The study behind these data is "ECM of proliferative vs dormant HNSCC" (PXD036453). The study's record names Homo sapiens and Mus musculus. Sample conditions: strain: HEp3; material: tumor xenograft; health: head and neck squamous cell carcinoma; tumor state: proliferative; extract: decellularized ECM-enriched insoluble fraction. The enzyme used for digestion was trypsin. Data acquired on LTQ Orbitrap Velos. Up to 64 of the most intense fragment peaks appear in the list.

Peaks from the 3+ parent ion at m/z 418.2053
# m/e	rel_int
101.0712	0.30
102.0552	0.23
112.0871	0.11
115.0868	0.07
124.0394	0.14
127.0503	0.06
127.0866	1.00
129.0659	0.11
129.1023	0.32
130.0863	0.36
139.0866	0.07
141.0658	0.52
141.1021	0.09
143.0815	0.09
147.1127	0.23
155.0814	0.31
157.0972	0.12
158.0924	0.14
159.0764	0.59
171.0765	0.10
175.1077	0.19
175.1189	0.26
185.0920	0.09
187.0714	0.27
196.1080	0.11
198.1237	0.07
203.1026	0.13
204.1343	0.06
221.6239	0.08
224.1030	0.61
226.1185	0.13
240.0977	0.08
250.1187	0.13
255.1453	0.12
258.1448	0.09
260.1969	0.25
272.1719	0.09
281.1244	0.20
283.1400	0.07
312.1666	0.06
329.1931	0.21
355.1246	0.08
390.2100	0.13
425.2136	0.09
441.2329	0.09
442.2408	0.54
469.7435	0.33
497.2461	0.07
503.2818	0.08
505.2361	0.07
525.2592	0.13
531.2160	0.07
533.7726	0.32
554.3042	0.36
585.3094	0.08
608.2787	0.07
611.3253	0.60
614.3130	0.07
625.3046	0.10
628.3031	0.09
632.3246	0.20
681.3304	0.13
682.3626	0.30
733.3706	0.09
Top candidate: GEQGPRGEP[Oxidation]GPR
Reliability: good, 90%
PTMs: oxidation on P9
Monoisotopic mass: 1251.5956 Da
Error: -1.2 ppm
Explained intensity: 35%
Backbone bonds with an ion: 8 of 11
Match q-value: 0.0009
Precursor neutral mass: 1251.594 Da
Order not shown by the fragments: G1-E2, P5-R6, G7-E8
What each peak is: 101.0712 = immonium Q; 102.0552 = immonium E; 112.0871 = immonium R-NH3; 158.0924 = y(1)-NH3; 159.0764 = a(2); 175.1189 = y(1); 187.0714 = b(2); 221.6239 = y(4)^2+; 255.1453 = y(2)-NH3; 272.1719 = y(2); 283.1400 = int QGP; 312.1666 = y(3)-NH3; 329.1931 = y(3); 355.1246 = b(4)-NH3; 425.2136 = y(4)-NH3; 441.2329 = y(8)^2+; 442.2408 = y(4); 469.7435 = y(9)^2+; 525.2592 = y(10)-NH3^2+; 533.7726 = y(10)^2+; 608.2787 = b(6)-NH3; 625.3046 = b(6); 628.3031 = y(6)